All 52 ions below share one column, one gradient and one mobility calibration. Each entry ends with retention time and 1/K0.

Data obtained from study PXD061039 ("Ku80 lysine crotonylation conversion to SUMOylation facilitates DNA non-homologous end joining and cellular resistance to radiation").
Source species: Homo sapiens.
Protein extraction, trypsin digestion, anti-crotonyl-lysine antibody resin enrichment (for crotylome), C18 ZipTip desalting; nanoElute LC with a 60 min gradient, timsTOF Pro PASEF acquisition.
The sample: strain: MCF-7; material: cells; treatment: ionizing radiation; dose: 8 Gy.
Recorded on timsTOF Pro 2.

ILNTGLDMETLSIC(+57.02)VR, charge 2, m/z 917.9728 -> 1/K0 1.130, RT 67.2 min
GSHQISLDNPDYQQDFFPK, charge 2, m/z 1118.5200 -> 1/K0 1.271, RT 46.0 min
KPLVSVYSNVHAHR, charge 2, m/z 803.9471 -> 1/K0 1.094, RT 7.2 min
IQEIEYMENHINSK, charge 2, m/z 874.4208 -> 1/K0 1.122, RT 28.8 min
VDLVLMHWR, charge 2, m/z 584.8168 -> 1/K0 0.949, RT 49.4 min
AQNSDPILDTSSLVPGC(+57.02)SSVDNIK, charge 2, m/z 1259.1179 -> 1/K0 1.321, RT 59.1 min
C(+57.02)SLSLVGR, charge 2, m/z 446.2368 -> 1/K0 0.810, RT 18.6 min
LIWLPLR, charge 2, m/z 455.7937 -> 1/K0 0.815, RT 62.2 min
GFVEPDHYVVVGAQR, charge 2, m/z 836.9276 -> 1/K0 1.075, RT 32.6 min
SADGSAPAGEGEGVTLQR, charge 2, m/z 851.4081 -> 1/K0 1.053, RT 15.4 min
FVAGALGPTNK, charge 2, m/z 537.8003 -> 1/K0 0.861, RT 17.8 min
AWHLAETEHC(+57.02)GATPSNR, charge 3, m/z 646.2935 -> 1/K0 0.875, RT 9.6 min
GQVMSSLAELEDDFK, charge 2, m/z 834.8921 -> 1/K0 1.082, RT 67.0 min
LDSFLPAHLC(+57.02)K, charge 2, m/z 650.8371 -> 1/K0 0.988, RT 34.1 min
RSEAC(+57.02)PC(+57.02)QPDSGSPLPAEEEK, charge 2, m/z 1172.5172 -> 1/K0 1.191, RT 13.1 min
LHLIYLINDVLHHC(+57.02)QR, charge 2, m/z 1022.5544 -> 1/K0 1.252, RT 59.3 min
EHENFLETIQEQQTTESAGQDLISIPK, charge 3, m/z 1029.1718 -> 1/K0 1.058, RT 65.1 min
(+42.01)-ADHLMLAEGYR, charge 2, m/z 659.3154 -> 1/K0 0.976, RT 39.9 min
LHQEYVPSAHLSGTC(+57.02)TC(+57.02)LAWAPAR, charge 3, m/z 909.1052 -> 1/K0 1.007, RT 39.7 min
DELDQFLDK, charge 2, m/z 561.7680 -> 1/K0 0.881, RT 46.0 min
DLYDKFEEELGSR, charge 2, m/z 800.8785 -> 1/K0 1.066, RT 50.8 min
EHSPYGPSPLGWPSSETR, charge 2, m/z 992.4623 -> 1/K0 1.148, RT 34.9 min
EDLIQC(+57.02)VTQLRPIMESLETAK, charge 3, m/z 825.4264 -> 1/K0 0.965, RT 79.5 min
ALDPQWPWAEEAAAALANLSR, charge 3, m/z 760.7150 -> 1/K0 1.024, RT 88.1 min
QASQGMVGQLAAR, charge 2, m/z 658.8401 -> 1/K0 0.971, RT 17.6 min
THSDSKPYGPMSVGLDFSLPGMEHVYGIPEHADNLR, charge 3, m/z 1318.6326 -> 1/K0 1.175, RT 65.8 min
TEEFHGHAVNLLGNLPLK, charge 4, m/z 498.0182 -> 1/K0 0.856, RT 46.5 min
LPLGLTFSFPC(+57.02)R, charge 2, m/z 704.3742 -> 1/K0 0.992, RT 72.9 min
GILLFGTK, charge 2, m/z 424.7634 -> 1/K0 0.797, RT 43.8 min
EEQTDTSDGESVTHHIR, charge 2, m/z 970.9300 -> 1/K0 1.118, RT 6.5 min
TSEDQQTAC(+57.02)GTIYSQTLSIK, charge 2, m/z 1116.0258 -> 1/K0 1.218, RT 39.2 min
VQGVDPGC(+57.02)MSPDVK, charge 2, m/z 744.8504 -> 1/K0 1.009, RT 23.6 min
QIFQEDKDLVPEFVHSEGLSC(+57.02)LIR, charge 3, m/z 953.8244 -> 1/K0 1.130, RT 70.7 min
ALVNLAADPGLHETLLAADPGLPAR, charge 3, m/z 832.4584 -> 1/K0 0.982, RT 68.4 min
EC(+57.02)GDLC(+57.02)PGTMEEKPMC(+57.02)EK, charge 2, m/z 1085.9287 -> 1/K0 1.195, RT 19.9 min
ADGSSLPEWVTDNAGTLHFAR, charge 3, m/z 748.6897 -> 1/K0 0.997, RT 60.9 min
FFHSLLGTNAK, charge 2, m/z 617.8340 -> 1/K0 0.961, RT 25.2 min
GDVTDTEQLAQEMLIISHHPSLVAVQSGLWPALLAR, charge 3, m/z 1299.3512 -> 1/K0 1.247, RT 85.0 min
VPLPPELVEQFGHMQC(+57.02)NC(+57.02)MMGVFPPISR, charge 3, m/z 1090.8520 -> 1/K0 1.084, RT 81.7 min
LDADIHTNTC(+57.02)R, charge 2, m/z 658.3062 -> 1/K0 0.958, RT 7.5 min
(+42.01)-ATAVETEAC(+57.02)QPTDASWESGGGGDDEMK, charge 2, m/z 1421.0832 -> 1/K0 1.358, RT 47.5 min
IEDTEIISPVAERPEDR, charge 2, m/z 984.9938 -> 1/K0 1.155, RT 30.9 min
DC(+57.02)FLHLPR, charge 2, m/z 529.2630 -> 1/K0 0.848, RT 33.4 min
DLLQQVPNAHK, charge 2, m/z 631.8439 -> 1/K0 0.946, RT 19.4 min
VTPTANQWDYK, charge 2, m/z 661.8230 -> 1/K0 0.950, RT 18.7 min
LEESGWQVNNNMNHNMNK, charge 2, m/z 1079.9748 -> 1/K0 1.196, RT 19.0 min
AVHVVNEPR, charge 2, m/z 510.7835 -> 1/K0 0.876, RT 5.1 min
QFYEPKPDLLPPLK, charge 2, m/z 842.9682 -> 1/K0 1.123, RT 49.7 min
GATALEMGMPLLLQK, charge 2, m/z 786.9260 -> 1/K0 1.064, RT 69.5 min
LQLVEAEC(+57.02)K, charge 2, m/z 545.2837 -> 1/K0 0.873, RT 17.9 min
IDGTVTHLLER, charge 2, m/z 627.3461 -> 1/K0 0.978, RT 29.1 min
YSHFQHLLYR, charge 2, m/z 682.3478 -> 1/K0 0.964, RT 14.6 min